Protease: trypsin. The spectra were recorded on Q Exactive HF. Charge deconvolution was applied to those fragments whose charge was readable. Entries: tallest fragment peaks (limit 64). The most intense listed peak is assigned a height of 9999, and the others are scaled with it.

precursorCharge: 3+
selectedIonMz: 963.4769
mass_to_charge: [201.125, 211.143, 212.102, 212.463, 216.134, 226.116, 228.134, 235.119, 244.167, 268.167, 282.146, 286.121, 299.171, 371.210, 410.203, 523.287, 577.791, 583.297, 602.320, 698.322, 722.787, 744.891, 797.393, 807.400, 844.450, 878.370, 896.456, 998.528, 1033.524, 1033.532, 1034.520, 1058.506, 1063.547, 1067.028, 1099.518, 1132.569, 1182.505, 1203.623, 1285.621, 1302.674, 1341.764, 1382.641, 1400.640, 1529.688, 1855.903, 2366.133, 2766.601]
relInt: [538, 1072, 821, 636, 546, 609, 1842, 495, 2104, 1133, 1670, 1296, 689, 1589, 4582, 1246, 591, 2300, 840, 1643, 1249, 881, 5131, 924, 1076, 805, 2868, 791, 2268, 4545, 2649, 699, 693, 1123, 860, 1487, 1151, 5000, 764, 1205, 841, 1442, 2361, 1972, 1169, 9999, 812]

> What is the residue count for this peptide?
The peptide is 25 residues long.

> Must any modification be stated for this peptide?
Yes. Modification entry: cyclisation to pyroglutamate on the N-terminus.

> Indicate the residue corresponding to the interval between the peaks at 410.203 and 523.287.
gap=113.084; residue=leucine or isoleucine (L/I); residue mass=113.084

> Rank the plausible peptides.
(pyro)-QAVQLPHGEDLNDWVAVHVVDFFNR (very high, 99%)

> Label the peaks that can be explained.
[(583.297, "y4"), (698.322, "y5"), (797.393, "y6"), (896.456, "y7"), (1033.524, "y8"), (1132.569, "y9"), (1203.623, "y10"), (602.320, "y10^2+"), (1302.674, "y11"), (744.891, "y12^2+"), (2366.133, "y20"), (282.146, "b3"), (410.203, "b4"), (523.287, "b5"), (1058.506, "b10"), (1285.621, "b12"), (1400.640, "b13"), (1855.903, "b17"), (1382.641, "b13-H2O"), (211.143, "int. LP"), (228.134, "int. VQ"), (235.119, "int. PH"), (299.171, "int. AVQ"), (1034.520, "y8 13C")]

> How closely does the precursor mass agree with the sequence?
Using the theoretical m/z of 963.4753, one obtains an error of +1.6 ppm.

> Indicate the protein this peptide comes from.
MOB kinase activator 3A (mob3a, Q7ZW91), residues 46 to 70.

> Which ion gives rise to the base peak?
Identity of m/z 2366.133: y20 - the last 20 residues (PHGEDLNDWVAVHVVDFFNR), charge 1+.

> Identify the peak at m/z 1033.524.
The peak at m/z 1033.524 is the ion y8, which here means the last 8 residues (HVVDFFNR), charge 1+.